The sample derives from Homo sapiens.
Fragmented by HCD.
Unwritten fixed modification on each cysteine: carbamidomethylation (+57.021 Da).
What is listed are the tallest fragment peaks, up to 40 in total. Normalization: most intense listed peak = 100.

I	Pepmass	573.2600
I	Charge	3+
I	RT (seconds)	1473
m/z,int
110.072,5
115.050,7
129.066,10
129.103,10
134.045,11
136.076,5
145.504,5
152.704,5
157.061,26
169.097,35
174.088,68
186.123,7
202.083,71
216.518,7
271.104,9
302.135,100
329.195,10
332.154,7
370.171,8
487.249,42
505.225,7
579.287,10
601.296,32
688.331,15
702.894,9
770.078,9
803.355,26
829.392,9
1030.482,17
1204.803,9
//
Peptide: NSSYVHGGLDSNGKPAD, fairly confident
Formula: C71H108N22O28 | Protein: Ras GTPase-activating protein-binding protein 1 (G3BP1, Q13283) | Protein positions: 37-53 | Order taken from the database: N1-S2, S3-H6, G7-L9, G13-K14, P15-A16
Fragment annotation:
y1 134.045
y3 302.135
y5 487.249
y6 601.296
y7 688.331
y8 803.355
y11 1030.482
b2 202.083
b3-H2O 271.104
a2 174.088
int(GG) 115.050
int(PA) 169.097
int(GK) 186.123
immonium H 110.072
immonium Y 136.076